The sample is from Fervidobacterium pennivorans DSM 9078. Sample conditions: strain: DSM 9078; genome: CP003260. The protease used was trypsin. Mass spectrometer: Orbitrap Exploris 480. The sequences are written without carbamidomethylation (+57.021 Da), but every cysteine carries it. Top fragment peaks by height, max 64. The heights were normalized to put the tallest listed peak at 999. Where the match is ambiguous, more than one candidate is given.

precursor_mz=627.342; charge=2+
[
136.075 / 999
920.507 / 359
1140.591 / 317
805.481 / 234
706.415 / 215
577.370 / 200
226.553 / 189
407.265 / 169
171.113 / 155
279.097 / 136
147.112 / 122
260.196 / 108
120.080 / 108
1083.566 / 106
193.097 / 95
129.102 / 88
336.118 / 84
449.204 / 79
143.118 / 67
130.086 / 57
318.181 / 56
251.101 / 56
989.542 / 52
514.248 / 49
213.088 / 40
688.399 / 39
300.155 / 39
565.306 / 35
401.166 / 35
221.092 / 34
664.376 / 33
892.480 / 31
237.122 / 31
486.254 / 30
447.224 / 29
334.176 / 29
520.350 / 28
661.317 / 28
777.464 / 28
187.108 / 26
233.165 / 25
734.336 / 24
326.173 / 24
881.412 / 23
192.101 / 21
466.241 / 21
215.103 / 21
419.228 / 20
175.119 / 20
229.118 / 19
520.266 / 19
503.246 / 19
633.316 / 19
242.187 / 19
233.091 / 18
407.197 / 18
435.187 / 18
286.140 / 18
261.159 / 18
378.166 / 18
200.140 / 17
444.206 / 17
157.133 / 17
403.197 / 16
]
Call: LGYDVEGLFLK
Assignment confidence: confident
Share of listed intensity explained: 84%; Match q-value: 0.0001; Taxon: Fervidobacterium pennivorans; Order taken from the database: none
Fragment matches: 147.112 -> y(1) | 260.196 -> y(2) | 407.265 -> y(3) | 520.350 -> y(4) | 577.370 -> y(5) | 706.415 -> y(6) | 805.481 -> y(7) | 920.507 -> y(8) | 1083.566 -> y(9) | 1140.591 -> y(10) | 171.113 -> b(2) | 334.176 -> b(3) | 449.204 -> b(4) | 734.336 -> b(7) | 129.102 -> y(1)-H2O | 130.086 -> y(1)-NH3 | 242.187 -> y(2)-H2O | 688.399 -> y(6)-H2O | 143.118 -> a(2) | 187.108 -> int. DV-CO | 193.097 -> int. GY-CO | 215.103 -> int. DV | 221.092 -> int. GY | 229.118 -> int. VE | 233.165 -> int. LF-CO | 251.101 -> int. YD-CO | 261.159 -> int. LF | 279.097 -> int. YD | 286.140 -> int. VEG | 300.155 -> int. EGL | 318.181 -> int. GLF | 336.118 -> int. GYD | 378.166 -> int. YDV | 401.166 -> int. DVEG | 435.187 -> int. GYDV | 447.224 -> int. EGLF | 120.080 -> Imm-F | 136.075 -> Imm-Y